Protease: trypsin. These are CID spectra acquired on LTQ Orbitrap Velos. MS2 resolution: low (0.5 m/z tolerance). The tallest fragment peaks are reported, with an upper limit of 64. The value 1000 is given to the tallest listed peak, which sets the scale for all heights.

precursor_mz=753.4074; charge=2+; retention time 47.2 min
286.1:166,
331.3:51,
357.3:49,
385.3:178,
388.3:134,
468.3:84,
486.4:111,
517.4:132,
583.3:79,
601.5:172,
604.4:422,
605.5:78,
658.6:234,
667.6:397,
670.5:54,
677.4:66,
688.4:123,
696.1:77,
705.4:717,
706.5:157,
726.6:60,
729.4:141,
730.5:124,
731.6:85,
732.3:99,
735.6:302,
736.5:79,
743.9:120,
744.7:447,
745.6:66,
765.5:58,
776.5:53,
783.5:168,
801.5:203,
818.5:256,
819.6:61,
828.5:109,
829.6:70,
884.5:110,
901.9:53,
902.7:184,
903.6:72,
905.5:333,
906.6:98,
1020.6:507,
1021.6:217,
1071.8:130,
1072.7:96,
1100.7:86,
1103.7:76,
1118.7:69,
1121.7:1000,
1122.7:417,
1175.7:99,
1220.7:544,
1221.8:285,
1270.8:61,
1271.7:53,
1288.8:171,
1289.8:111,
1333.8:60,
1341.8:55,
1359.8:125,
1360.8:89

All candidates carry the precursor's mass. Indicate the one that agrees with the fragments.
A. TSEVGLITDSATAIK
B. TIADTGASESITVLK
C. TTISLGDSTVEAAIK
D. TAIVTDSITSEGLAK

Answer: D
Matches among the b and y ions: 5 for A, 3 for B, 7 for C and 23 for D.

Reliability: 99%
Explained peaks: 286.1: b(3), 331.3: y(3), 357.3: a(4), 385.3: b(4), 388.3: y(4), 468.3: b(5)-H2O, 486.4: b(5), 517.4: y(5), 583.3: b(6)-H2O, 601.5: b(6), 604.4: y(6), 605.5: y(6) iso1, 658.6: y(13)-H2O++, 667.6: y(13)++, 670.5: b(7)-H2O, 688.4: b(7), 705.4: y(7), 706.5: y(7) iso1, 744.7: prec-H2O++, 783.5: b(8)-H2O, 801.5: b(8), 818.5: y(8), 819.6: y(8) iso1, 902.7: b(9), 903.6: b(9) iso1, 905.5: y(9), 906.6: y(9) iso1, 1020.6: y(10), 1021.6: y(10) iso1, 1100.7: b(11)-H2O, 1103.7: y(11)-H2O, 1118.7: b(11), 1121.7: y(11), 1122.7: y(11) iso1, 1175.7: b(12), 1220.7: y(12), 1221.8: y(12) iso1, 1270.8: b(13)-H2O, 1288.8: b(13), 1289.8: b(13) iso1, 1333.8: y(13), 1341.8: b(14)-H2O, 1359.8: b(14), 1360.8: b(14) iso1